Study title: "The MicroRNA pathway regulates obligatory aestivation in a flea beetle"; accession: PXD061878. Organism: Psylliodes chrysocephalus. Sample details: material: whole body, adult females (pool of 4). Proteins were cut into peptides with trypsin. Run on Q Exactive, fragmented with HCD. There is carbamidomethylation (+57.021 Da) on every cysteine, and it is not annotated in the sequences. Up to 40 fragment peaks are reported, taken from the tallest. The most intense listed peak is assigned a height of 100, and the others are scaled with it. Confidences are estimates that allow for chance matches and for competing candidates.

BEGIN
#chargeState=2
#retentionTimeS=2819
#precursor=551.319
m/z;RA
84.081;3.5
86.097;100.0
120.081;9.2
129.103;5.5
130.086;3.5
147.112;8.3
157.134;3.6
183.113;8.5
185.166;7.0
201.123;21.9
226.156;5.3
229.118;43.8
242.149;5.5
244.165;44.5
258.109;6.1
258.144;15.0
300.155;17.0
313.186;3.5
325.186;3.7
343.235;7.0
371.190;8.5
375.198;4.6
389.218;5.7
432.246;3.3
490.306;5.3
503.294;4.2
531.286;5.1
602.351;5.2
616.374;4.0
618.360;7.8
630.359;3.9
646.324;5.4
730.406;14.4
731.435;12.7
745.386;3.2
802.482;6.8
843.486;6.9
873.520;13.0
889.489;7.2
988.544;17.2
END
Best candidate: IDAALQFVPK, probability 99%
PTMs: none
Elemental formula: C52H84N12O14
Explained intensity: 75%
Backbone bonds with an ion: 9 of 9
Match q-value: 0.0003
From protein: Class II aldolase/adducin N-terminal domain-containing protein (PSYICH_LOCUS2914, A0A9P0G636)
Species: Psylliodes chrysocephalus
Measured neutral mass: 1100.623 Da
Stretches of unproven order: none
What each peak is: imm. K-NH3 84.081 | imm. L/I 86.097 | imm. F 120.081 | y1-H2O 129.103 | y1-NH3 130.086 | y1 147.112 | a2 201.123 | y2-H2O 226.156 | b2 229.118 | internal LQ 242.149 | y2 244.165 | internal DAA 258.109 | b3 300.155 | internal ALQ 313.186 | y3 343.235 | b4 371.190 | internal LQF 389.218 | y4 490.306 | y5 618.360 | y7 802.482 | y8 873.520 | y9 988.544